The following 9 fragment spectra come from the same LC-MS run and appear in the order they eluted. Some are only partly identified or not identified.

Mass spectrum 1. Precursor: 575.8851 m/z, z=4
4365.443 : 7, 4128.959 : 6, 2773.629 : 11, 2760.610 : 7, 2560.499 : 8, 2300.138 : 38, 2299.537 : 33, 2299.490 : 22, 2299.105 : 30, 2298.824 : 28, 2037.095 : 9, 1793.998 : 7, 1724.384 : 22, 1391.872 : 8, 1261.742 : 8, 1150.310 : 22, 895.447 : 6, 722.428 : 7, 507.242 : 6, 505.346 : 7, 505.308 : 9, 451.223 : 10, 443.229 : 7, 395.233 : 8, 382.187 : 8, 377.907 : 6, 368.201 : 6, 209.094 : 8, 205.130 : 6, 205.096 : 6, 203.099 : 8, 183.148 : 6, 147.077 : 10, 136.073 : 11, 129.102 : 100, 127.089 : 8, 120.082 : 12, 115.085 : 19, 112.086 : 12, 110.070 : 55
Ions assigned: -
Top hit: no reliable match

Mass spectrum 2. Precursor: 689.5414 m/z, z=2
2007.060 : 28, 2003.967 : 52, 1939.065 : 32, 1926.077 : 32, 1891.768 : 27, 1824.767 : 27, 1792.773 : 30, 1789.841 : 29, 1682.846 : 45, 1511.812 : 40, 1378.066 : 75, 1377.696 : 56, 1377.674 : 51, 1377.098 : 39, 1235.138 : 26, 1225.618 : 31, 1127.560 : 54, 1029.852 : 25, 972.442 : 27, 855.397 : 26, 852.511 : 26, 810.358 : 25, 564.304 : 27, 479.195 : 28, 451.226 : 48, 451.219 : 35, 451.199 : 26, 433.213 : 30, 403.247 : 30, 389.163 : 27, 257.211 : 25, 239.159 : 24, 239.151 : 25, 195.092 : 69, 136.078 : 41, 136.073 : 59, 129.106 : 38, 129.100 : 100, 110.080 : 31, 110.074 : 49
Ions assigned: -
Top hit: not identified

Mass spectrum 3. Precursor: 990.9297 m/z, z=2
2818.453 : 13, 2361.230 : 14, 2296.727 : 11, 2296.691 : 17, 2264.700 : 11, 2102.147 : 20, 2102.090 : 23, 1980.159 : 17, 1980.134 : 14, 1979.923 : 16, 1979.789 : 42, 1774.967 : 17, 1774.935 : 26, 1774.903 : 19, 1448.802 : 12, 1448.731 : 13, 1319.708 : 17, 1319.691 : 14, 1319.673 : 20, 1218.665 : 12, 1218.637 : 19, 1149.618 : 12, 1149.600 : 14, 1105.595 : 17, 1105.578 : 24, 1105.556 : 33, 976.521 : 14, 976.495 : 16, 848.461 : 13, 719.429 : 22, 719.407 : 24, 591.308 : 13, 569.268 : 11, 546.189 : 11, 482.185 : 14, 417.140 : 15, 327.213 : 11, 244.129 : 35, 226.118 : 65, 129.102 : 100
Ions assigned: -
Top hit: none found

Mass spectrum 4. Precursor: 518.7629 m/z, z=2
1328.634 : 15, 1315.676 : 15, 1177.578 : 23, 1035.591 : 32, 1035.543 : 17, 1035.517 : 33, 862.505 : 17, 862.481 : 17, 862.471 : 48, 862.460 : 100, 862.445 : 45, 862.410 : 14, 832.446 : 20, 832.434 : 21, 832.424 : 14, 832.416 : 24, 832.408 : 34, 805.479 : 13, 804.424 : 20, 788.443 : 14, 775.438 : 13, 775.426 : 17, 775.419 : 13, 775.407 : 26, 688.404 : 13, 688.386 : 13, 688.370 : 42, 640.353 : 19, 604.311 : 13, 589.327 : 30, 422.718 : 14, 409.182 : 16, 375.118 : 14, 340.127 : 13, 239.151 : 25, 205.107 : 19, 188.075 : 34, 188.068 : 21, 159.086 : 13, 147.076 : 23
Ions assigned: 589.327 -> y4+ | 688.370 -> y5+ +V | 775.407 -> y6+ +S | 862.445 -> y7+ +S | 604.311 -> b6+ | 832.416 -> b8+ +VE | 422.718 -> y7-H2O++ | 147.076 -> a2+ | 804.424 -> a8+
Top hit: SSSSVRVEW
Reliability: 0.98

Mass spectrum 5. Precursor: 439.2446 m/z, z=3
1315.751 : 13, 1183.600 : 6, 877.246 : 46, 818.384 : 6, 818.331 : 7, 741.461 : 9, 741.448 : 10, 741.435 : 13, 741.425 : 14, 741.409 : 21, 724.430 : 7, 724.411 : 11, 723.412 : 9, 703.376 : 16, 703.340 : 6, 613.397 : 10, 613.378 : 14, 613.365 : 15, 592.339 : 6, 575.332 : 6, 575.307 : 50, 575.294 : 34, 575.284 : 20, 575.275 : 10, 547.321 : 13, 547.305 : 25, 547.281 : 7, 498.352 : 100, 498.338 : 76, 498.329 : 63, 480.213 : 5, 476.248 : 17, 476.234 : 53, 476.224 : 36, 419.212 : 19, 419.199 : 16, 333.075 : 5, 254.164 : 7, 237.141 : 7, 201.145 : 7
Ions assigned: 201.145 -> y3++ +RIL | 498.338 -> y4+ +P | 613.365 -> y5+ +D | 741.425 -> y6+ +Q | 419.199 -> b3+ +RFD | 476.224 -> b4+ +G | 575.294 -> b5+ +V | 703.340 -> b6+ +Q | 818.384 -> b7+ +D | 723.412 -> y6-H2O+ | 724.411 -> y6-NH3+ | 547.305 -> a5+
Top hit: RFDGVQDPRIL
Reliability: 0.99

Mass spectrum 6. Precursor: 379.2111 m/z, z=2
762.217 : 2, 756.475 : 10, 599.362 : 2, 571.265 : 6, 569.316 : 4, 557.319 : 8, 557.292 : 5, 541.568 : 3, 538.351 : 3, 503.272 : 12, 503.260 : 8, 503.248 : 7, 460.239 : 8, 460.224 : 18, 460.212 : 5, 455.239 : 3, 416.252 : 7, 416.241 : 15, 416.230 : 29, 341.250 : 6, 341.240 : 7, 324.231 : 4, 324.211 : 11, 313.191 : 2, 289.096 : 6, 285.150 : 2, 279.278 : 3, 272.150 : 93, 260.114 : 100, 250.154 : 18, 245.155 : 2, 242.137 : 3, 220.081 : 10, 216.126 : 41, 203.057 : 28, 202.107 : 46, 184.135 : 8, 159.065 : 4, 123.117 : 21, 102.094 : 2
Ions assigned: -
Top hit: no confident match

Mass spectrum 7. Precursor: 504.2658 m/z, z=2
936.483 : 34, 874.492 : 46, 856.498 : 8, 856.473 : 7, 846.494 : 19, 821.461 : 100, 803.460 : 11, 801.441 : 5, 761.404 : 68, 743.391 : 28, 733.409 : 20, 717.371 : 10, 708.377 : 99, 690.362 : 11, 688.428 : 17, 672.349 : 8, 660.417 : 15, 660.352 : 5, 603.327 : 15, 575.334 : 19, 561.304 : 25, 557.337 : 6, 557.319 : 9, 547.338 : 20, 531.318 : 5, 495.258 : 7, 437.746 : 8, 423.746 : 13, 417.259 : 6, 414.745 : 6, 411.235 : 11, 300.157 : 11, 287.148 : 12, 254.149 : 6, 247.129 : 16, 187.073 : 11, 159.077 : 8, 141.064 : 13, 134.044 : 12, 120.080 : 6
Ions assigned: 134.044 -> y1+ +D | 247.129 -> y2+ +L | 561.304 -> y5+ +RGT | 708.377 -> y6+ +F | 821.461 -> y7+ +L | 411.235 -> y7++ | 936.483 -> y8+ +D | 187.073 -> b2+ +AD | 300.157 -> b3+ +L | 603.327 -> b5+ +FR | 660.352 -> b6+ +G | 761.404 -> b7+ +T | 874.492 -> b8+ +L | 437.746 -> b8++ | 690.362 -> y6-H2O+ | 803.460 -> y7-H2O+ | 743.391 -> b7-H2O+ | 856.473 -> b8-H2O+ | 159.077 -> a2+ | 575.334 -> a5+ | 733.409 -> a7+ | 846.494 -> a8+ | 495.258 -> precursor-H2O++ | 417.259 -> internal-LFR | 120.080 -> imm(F)
Top hit: ADLFRGTLD
Reliability: 0.99

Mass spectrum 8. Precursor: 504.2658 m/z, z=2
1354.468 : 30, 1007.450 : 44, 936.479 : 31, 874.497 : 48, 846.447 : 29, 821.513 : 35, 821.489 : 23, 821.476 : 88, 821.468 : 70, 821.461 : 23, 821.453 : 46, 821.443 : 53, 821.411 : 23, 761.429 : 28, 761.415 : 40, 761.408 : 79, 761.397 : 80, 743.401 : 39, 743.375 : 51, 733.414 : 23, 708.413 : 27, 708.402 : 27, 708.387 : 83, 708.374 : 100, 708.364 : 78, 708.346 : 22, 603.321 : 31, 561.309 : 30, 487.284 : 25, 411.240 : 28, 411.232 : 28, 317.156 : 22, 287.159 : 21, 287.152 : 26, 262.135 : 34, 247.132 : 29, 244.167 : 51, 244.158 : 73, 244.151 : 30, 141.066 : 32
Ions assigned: 247.132 -> y2+ +LD | 561.309 -> y5+ +RGT | 708.364 -> y6+ +F | 821.453 -> y7+ +L | 411.232 -> y7++ | 936.479 -> y8+ +D | 603.321 -> b5+ | 761.397 -> b7+ +GT | 874.497 -> b8+ +L | 743.375 -> b7-H2O+
Top hit: ADLFRGTLD
Reliability: 0.99

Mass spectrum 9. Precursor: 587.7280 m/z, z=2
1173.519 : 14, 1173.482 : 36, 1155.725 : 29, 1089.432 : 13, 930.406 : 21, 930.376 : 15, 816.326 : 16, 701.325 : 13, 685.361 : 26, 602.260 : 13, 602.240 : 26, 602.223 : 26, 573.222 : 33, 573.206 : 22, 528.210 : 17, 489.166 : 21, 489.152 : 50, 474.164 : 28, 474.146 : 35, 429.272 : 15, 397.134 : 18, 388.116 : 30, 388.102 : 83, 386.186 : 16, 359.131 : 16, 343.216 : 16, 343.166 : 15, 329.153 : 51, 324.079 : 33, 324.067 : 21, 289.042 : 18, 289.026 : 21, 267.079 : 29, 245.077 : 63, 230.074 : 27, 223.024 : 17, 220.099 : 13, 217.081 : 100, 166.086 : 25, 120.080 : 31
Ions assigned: 816.326 -> y9+ | 930.376 -> y11+ +GG | 245.077 -> b2+ +ED | 359.131 -> b4+ +GG | 602.223 -> b7+ +GEG | 217.081 -> a2+ | 230.074 -> internal-DGG
Top hit: EDGGGEGGGVPED
Reliability: 0.30
Alternatives: DGDWQDFYE [0.15]

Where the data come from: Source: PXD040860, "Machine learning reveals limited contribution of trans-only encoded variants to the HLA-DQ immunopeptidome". The sample was sourced from Homo sapiens. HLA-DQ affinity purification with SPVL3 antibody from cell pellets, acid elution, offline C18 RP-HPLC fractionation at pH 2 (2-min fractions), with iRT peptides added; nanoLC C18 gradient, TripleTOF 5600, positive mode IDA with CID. Recorded for this sample: run type: fraction series; strain: IHW09063; material: HLA-homozygous B lymphoblastoid cells; medium: RPMI with 15% fetal bovine serum and sodium pyruvate; extract: HLA-DQ-bound peptides (SPVL3 antibody affinity eluate); fraction: RP-HPLC fraction 20. The peptides were not produced by a protease digestion step. The spectra were recorded on TripleTOF 5600.